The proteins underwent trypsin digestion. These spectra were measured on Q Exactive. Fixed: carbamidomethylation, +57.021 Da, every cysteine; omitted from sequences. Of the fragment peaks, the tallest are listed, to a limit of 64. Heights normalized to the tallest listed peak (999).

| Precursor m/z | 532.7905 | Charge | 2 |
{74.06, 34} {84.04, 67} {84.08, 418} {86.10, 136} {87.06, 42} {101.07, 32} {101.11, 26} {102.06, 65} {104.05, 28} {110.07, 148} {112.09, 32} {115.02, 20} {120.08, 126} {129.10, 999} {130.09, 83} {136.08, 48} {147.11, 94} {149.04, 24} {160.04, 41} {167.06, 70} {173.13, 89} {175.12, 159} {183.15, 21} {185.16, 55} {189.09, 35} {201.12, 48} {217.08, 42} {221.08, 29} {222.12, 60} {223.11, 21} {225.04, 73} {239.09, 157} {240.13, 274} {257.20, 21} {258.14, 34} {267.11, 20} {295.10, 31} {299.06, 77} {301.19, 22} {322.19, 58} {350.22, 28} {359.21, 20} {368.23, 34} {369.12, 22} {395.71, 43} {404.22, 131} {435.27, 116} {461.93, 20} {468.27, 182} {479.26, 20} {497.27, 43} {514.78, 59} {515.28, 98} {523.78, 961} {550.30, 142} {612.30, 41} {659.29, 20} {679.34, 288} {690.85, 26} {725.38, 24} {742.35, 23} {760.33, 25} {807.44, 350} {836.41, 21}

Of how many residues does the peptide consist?
A total of 8 residues.

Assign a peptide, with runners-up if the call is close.
EKKEDIFR [0.99]

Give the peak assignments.
84.04: Imm-E-H2O, 84.08: Imm-K-NH3, 86.10: Imm-L/I, 101.11: Imm-K, 102.06: a1+, 112.09: Imm-R-NH3, 120.08: Imm-F, 175.12: y1+, 240.13: b2-H2O+, 257.20: KK internal, 258.14: b2+, 322.19: y2+, 368.23: b3-H2O+, 395.71: y6-NH3++, 404.22: y6++, 435.27: y3+, 468.27: y7++, 497.27: b4-H2O+, 515.28: b4+, 523.78: parent-H2O++, 550.30: y4+, 612.30: b5-H2O+, 679.34: y5+, 725.38: b6-H2O+, 807.44: y6+

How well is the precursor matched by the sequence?
That is an error of +0.2 ppm, since the calculated m/z is 532.7904.